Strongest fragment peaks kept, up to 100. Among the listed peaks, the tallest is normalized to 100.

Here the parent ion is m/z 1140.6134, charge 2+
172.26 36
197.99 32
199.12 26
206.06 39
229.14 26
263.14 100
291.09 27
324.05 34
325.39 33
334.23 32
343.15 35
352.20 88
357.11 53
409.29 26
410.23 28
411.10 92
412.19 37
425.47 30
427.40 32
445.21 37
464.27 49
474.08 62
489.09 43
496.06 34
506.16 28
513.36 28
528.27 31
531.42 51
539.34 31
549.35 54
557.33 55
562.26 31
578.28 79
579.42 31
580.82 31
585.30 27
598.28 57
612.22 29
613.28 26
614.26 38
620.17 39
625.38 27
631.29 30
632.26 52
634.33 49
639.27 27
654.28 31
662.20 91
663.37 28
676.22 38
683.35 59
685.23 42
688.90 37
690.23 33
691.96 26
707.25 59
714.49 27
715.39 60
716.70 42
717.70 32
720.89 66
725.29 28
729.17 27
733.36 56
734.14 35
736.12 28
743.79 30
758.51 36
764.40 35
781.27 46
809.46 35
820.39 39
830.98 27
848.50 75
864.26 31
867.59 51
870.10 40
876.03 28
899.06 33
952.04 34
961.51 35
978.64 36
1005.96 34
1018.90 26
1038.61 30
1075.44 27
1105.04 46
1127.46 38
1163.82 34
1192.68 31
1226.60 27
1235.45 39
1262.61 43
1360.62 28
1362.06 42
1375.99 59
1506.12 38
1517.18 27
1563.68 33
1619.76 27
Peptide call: IANHLLWLGPFLADVGAQTPF (confident)
PTMs: none; Molecular formula: C110H162N26O27; Monoisotopic mass: 2279.2103 Da; Bond coverage: 6 of 20; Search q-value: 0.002; Source protein: NAD(P)H-quinone oxidoreductase subunit H (ndhH, Q10VG2); Residues: 111-131; Species: Trichodesmium erythraeum; Specificity: one end was not made by the enzyme
Annotation: 263.14 y2, 549.35 b5, 620.17 y6, 830.98 b15^2, 848.50 b7, 961.51 b8, 1262.61 y12

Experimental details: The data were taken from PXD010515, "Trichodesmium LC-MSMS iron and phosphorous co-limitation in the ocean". The sample is from Trichodesmium erythraeum IMS101. Sample details: strain: IMS101. Proteins were proteolysed with trypsin. MS used: Orbitrap Fusion. Fragment masses are of low resolution, good to about 0.5 m/z.